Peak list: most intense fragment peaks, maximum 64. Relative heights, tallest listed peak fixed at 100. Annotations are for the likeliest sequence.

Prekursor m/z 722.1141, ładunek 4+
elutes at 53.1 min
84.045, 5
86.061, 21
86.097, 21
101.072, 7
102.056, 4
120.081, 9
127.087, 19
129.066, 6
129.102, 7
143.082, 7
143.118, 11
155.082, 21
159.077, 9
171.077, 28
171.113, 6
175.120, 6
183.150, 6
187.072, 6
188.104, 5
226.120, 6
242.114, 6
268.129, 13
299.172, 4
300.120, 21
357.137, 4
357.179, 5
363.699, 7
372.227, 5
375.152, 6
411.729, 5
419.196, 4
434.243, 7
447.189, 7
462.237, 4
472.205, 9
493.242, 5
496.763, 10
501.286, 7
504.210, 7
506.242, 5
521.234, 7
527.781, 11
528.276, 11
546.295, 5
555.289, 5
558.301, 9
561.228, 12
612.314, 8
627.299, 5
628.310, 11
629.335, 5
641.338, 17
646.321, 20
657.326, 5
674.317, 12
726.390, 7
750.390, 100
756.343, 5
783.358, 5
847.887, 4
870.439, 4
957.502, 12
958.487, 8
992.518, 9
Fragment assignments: {"imm(E-H2O)": 84.045, "imm(L/I)": 86.097, "imm(E)": 102.056, "a2": 143.118, "b2": 171.113, "y1": 175.120, "y8++": 363.699, "y5": 501.286, "y6": 558.301, "y7-NH3": 612.314, "y7": 629.335, "y8": 726.390, "y10": 870.439, "b11": 992.518}
Proposed peptide: GLTGPIGP[Oxidation]P[Oxidation]GP[Oxidation]AGAP[Oxidation]GDKGEAGPSGPAGPTGAR (confidence 0.05) or GLTGP[Oxidation]IGPP[Oxidation]GP[Oxidation]AGAP[Oxidation]GDKGEAGPSGPAGPTGAR (confidence 0.05) or GLTGP[Oxidation]IGP[Oxidation]P[Oxidation]GPAGAP[Oxidation]GDKGEAGPSGPAGPTGAR (confidence 0.05) or GLTGPIGP[Oxidation]P[Oxidation]GPAGAP[Oxidation]GDKGEAGP[Oxidation]SGPAGPTGAR (confidence 0.05)
The site of the modification is ambiguous.
Precursor neutral mass: 2884.427 Da

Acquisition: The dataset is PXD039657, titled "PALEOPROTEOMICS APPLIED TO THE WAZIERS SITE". Experimental condition: material: ancient bone (Pleistocene); extract: eFASP tryptic digest. Proteins were proteolysed with trypsin. Measurements were performed with Q Exactive Plus as the instrument.